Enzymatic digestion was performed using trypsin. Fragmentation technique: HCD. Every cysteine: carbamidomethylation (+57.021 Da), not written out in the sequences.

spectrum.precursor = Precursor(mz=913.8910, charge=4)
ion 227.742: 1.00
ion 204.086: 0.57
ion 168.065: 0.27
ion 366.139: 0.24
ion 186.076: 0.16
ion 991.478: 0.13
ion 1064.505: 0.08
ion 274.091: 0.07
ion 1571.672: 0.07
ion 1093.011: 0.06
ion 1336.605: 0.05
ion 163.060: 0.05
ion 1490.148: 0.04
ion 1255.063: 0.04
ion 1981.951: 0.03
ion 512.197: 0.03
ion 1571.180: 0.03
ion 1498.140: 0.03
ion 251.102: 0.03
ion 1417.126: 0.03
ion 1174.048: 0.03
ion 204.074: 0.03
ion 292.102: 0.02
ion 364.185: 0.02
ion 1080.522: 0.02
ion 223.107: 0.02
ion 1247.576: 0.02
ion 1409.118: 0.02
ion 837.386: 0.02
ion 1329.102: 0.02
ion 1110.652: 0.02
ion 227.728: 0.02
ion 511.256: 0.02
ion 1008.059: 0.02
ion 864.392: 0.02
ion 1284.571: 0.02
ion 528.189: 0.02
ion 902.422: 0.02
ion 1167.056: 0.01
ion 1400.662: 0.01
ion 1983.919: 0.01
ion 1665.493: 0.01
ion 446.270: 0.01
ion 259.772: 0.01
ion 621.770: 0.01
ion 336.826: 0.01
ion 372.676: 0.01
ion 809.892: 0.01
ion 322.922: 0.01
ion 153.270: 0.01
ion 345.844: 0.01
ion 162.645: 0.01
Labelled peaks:
m/z 204.086: oxonium HexNAc
m/z 168.065: oxonium HexNAc-2H2O
m/z 366.139: oxonium HexHexNAc
m/z 186.076: oxonium HexNAc-H2O
m/z 991.478: Y1^2
m/z 1064.505: Y1+Fuc^2
m/z 1093.011: Y2^2
m/z 1255.063: Y4^2
m/z 1981.951: Y1
m/z 512.197: oxonium HexHexNAcFuc
m/z 251.102: b2
m/z 1174.048: Y3^2
m/z 364.185: b3
m/z 223.107: a2
m/z 511.256: b4
m/z 528.189: oxonium Hex2HexNAc
m/z 902.422: b7
Match: SYIFIYDGNKNSTTR plus an N-glycan near 1874 Da; its composition is open
P(correct): 0.90
Not ruled out: none found